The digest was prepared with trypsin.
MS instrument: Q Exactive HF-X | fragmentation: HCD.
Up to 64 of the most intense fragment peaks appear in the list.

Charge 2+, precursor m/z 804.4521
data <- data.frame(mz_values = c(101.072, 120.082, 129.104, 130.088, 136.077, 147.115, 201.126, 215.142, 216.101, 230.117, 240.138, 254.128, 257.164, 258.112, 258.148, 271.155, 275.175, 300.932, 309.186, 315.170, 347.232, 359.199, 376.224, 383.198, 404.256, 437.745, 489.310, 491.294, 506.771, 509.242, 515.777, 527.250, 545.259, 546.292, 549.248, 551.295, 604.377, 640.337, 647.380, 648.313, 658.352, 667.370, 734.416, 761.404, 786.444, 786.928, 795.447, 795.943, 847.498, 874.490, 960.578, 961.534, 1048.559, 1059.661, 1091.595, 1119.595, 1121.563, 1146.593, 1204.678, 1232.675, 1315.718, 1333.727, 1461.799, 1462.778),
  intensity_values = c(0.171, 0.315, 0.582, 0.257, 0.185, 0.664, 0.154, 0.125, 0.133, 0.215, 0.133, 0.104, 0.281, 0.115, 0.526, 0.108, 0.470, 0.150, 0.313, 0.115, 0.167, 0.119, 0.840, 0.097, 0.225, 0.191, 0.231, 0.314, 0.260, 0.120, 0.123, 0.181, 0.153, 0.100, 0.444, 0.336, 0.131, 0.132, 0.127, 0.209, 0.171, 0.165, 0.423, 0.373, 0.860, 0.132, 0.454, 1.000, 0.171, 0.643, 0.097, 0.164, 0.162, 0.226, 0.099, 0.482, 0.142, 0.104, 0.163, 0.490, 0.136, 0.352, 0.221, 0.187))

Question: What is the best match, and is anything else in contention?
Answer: NRYDVLISSALTQK 99%

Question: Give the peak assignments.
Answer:
795.943 p-NH3++
376.224 y3
147.115 y1
874.490 b7
129.104 y1-H2O
258.148 y2-NH3
1232.675 b11
1119.595 b10
275.175 y2
795.447 p-H2O++
549.248 b4
734.416 y7
761.404 b6
1333.727 b12
551.295 b10-H2O++
257.164 y2-H2O
130.088 y1-NH3
489.310 y4
1059.661 y10
1461.799 b13
230.117 TQ internal
648.313 b5
437.745 b7++
136.077 Imm-Y
101.072 Imm-Q
847.498 y8
667.370 b12++
1204.678 a11
1048.559 b9
201.126 IS internal
1315.718 b12-H2O
647.380 y6
215.142 LT internal
515.777 b9-H2O++
359.199 y3-NH3
271.155 b2
254.128 b2-NH3
1091.595 a10
960.578 y9

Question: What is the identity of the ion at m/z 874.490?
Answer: m/z 874.490: b7, the first 7 residues (NRYDVLI), charge 1+.